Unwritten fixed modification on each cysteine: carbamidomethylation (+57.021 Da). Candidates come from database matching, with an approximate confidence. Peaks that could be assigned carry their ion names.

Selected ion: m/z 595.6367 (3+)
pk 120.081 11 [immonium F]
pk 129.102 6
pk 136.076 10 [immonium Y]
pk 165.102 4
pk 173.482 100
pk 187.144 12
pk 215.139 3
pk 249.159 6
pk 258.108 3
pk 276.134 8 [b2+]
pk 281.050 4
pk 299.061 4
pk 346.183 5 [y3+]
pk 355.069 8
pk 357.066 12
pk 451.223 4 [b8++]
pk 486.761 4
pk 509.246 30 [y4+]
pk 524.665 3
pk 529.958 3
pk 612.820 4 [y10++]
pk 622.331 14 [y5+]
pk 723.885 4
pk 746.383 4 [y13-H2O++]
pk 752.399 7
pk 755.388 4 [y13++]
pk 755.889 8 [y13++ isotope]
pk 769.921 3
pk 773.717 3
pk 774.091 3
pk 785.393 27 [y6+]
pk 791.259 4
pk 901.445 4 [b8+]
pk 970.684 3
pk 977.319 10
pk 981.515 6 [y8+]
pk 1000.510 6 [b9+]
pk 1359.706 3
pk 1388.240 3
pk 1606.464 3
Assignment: FQEGVKDPVYIYGNR (confident, 99%)
Modifications: none
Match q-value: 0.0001
Neutral mass: 1783.888 Da
Order not fixed by the main ion series: F1-Q2, E3-V5, K6-D7, G13-R15

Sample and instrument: In terms of species, the sample is from Chlamydomonas reinhardtii. Conditions of this sample: material: soluble secretome of mating gametes; extract: SDS-PAGE gel slice, tryptic digest. Proteolytic enzyme: trypsin. Instrument: Orbitrap Fusion (fragmentation by HCD).